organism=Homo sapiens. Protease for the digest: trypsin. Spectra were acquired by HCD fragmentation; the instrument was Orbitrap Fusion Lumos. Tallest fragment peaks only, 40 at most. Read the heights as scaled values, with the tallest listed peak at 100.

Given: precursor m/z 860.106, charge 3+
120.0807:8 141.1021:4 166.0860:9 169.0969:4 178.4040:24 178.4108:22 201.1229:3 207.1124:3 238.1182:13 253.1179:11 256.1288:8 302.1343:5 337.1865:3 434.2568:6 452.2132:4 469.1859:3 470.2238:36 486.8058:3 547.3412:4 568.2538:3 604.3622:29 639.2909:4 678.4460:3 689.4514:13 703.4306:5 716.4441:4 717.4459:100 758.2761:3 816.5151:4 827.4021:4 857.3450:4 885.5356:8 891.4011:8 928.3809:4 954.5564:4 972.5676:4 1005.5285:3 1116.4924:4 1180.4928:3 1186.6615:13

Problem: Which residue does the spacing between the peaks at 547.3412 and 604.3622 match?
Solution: Subtraction gives 57.0210, which matches the residue mass of glycine (G) (57.0215).

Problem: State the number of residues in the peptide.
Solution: Residues: 22.

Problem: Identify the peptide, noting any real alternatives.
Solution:
  [TMTpro]-ELGIPASVDLVSSDPSHM[Oxidation]VASF: high, 90%

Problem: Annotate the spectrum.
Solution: 717.45 = b4, 470.22 = int PASVD, 604.36 = b3, 238.12 = int PAS-H2O, 689.45 = a4, 1186.66 = b9, 253.12 = y2, 166.09 = y1, 120.08 = imm(F), 885.54 = b6, 256.13 = int PAS, 891.40 = y8, 434.26 = b1, 302.13 = int SVD, 954.56 = b7-H2O, 972.57 = b7, 827.40 = y8-CH4SO, 141.10 = int PA-CO, 169.10 = int PA, 1116.49 = y11-CH4SO, 639.29 = int PSHM[Oxidation]VA, 547.34 = b2, 568.25 = int PSHM[Oxidation]V, 1180.49 = y11, 469.19 = int PSHM[Oxidation]

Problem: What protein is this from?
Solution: Striatin (STRN, O43815), residues 613 to 634.

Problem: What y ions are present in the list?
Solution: y1, y2, y8 and y11.

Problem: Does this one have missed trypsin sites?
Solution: Zero.